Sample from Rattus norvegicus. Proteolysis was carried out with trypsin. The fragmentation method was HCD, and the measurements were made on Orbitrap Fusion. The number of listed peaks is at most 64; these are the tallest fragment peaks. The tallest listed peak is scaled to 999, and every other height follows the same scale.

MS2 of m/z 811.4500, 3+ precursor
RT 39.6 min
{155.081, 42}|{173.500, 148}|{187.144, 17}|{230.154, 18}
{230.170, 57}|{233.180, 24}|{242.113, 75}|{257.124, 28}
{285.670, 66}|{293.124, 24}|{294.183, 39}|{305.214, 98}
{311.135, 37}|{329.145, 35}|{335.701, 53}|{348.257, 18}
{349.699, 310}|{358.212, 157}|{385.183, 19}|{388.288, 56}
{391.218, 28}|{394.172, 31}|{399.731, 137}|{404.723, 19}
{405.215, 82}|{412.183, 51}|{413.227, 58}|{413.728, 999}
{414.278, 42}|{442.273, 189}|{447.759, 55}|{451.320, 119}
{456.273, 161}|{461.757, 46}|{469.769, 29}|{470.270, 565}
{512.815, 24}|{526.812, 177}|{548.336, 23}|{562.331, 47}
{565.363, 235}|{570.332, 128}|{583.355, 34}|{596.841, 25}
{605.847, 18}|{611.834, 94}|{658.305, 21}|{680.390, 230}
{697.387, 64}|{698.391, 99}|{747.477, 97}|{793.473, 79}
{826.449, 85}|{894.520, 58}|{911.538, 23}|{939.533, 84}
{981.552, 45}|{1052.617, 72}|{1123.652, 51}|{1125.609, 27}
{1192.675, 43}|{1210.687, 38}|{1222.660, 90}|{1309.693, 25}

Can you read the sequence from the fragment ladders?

The precursor is at m/z 811.4500, its charge is 3+, and its neutral mass is 2431.328 Da.

y series read C-terminus first; origin at water plus a proton (19.018):
y1 451.320: +432.302 = K(+304.21)
y2 565.363: +114.043 = N
y3 680.390: +115.027 = D
y4 793.473: +113.083 = L/I
y5 894.520: +101.047 = T
y6 981.552: +87.032 = S
y8 1125.609: +144.057 = possibly G + S
y9 1222.660: +97.051 = P
y10 1309.693: +87.033 = S
Step from the final y ion to the whole peptide (MH+): 1122.64 = an unresolved gap

b series, N-terminal end first, starting from the mass of a proton (1.007):
b1 442.273: +441.266 = H with the terminal +304.21
b2 570.332: +128.059 = Q
b3 698.391: +128.059 = Q
b4 826.449: +128.058 = Q
b5 939.533: +113.084 = L/I
b6 1052.617: +113.084 = L/I
b7 1123.652: +71.035 = A
b8 1210.687: +87.035 = S

What the steps support is [TMTpro]-HQQQLLASP(144.057 Da)STLDNK[TMTpro]; they leave the rest open. L = Leu or Ile.

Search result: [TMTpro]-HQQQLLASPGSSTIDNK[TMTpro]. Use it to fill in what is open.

GS weighs 144.053, for the gap of 144.057.
The whole peptide comes to 2431.332 Da, against 2431.328 measured.

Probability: 99%
Peak annotations: 155.08 is internal PG; 242.11 is internal SPG; 257.12 is internal QQ; 285.67 is b2++; 305.21 is tag ion; 329.15 is internal SPGS; 349.70 is b3++; 385.18 is internal QQQ; 404.72 is b4-H2O++; 405.22 is b4-NH3++; 413.73 is b4++; 414.28 is a1; 442.27 is b1; 447.76 is y5++; 451.32 is y1; 461.76 is b5-NH3++; 470.27 is b5++; 526.81 is b6++; 548.34 is y2-NH3; 562.33 is b7++; 565.36 is y2; 570.33 is b2; 596.84 is b8-H2O++; 605.85 is b8++; 611.83 is y9++; 680.39 is y3; 698.39 is b3; 793.47 is y4; 826.45 is b4; 894.52 is y5; 911.54 is a5; 939.53 is b5; 981.55 is y6; 1052.62 is b6; 1123.65 is b7; 1125.61 is y8; 1192.68 is b8-H2O; 1210.69 is b8; 1222.66 is y9; 1309.69 is y10